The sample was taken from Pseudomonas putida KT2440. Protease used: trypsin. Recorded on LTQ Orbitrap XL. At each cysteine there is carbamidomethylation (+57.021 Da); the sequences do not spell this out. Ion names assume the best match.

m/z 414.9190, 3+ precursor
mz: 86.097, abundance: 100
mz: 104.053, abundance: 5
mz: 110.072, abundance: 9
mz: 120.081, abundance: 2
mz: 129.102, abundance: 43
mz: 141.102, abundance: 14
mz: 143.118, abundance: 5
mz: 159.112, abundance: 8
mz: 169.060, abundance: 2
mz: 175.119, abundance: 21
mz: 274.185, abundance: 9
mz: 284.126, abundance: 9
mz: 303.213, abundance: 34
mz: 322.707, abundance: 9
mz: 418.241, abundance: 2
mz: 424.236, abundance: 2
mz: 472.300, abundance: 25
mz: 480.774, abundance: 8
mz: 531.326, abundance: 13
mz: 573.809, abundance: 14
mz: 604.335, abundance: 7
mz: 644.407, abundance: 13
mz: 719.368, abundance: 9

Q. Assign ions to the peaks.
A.
175.119 → y1+ +R
274.185 → y2+ +V
531.326 → y4+ +KE
644.407 → y5+ +I
322.707 → y5++
472.300 → y8++ +LSV
169.060 → b2-H2O+
86.097 → L/I immonium

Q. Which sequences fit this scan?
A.
- EGILSVIKEVR (99%)

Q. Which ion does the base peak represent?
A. Assignment for m/z 86.097: L/I immonium, i.e. the immonium ion of leucine or isoleucine.